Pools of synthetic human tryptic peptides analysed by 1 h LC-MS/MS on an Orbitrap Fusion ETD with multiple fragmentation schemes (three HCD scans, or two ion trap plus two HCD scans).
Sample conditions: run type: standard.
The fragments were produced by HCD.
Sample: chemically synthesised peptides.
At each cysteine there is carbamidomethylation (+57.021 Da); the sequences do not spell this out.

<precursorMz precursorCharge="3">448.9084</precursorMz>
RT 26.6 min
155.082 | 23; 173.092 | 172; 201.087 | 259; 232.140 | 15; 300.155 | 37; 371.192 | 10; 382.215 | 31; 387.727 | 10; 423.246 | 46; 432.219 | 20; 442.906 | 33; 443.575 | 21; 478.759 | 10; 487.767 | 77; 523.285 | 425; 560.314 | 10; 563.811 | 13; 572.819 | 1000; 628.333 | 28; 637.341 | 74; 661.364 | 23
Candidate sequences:
#1 AEVAEALTKAEGR (99%)
PTMs: none
Chemical formula: C56H97N17O21
Order taken from the database: A10-E11, G12-R13
Annotated peaks:
| m/z | ion |
|---|---|
| 572.82 | y11++ |
| 523.29 | y10++ |
| 201.09 | b2 |
| 173.09 | a2 |
| 487.77 | y9++ |
| 637.34 | y12++ |
| 423.25 | y8++ |
| 300.16 | b3 |
| 442.91 | precursor-H2O+++ |
| 382.22 | y11+++ |
| 628.33 | y12-H2O++ |
| 661.36 | y6 |
| 432.22 | y4 |
| 232.14 | y2 |
| 563.81 | y11-H2O++ |
| 478.76 | y9-H2O++ |
| 371.19 | b4 |
| 560.31 | y5 |
| 387.73 | y7++ |